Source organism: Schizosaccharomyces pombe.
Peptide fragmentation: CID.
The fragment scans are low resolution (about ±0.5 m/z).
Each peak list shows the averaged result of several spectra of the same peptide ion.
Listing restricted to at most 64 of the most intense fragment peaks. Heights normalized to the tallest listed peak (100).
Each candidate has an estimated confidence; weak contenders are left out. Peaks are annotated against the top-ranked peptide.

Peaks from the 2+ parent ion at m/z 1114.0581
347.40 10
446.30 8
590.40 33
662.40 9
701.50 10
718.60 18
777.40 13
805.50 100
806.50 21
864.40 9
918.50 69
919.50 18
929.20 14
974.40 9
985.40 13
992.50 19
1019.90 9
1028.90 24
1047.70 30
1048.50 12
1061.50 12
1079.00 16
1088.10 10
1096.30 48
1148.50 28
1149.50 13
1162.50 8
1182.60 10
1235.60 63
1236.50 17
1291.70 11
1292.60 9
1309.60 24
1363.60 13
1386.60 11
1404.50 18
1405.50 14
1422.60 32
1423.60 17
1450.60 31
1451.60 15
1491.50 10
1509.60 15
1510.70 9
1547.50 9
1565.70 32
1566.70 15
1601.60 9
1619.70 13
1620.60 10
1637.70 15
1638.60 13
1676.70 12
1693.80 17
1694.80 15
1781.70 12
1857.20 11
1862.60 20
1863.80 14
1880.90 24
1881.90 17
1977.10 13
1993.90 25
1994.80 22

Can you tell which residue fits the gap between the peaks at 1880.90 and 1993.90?
Observed difference: 113.00. Matching residue: leucine or isoleucine (L/I). Residue mass: 113.08.

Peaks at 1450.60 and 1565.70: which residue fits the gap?
The step is 115.10; aspartate (D) has residue mass 115.03 and matches it.

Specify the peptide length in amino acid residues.
It contains 21 residues.

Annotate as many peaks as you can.
347.40 y3, 446.30 y4, 590.40 y6, 662.40 b6, 718.60 y7, 777.40 b7, 805.50 y8, 806.50 y8 13C, 864.40 b8, 918.50 y9, 919.50 y9 13C, 929.20 y17^2+, 974.40 b9-H2O, 985.40 y18^2+, 992.50 b9, 1028.90 y19^2+, 1047.70 y10, 1048.50 y10 13C, 1061.50 b10-H2O, 1148.50 y11, 1149.50 y11 13C, 1162.50 b11-H2O, 1235.60 y12, 1236.50 y12 13C, 1291.70 b12-H2O, 1292.60 b12-H2O 13C, 1309.60 b12, 1363.60 y13, 1404.50 b13-H2O, 1405.50 b13-H2O 13C, 1422.60 b13, 1423.60 b13 13C, 1450.60 y14, 1451.60 y14 13C, 1509.60 b14, 1510.70 b14 13C, 1565.70 y15, 1566.70 y15 13C, 1619.70 b15-H2O, 1620.60 b15-H2O 13C, 1637.70 b15, 1638.60 b15 13C, 1676.70 b16-H2O or y16-NH3, 1693.80 y16, 1781.70 b17, 1880.90 b18, 1881.90 b18 13C, 1993.90 b19, 1994.80 b19 13C

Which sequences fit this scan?
AVSLYQDSQSTELSQGSVISK
Match confidence: firm, 99%
Runners-up: n/a

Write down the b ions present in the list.
b6, b7, b8, b9, b12, b13, b14, b15, b17, b18 and b19.

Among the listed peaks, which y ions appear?
y3, y4, y6, y7, y8, y9, y10, y11, y12, y13, y14, y15, y16, y17, y18 and y19.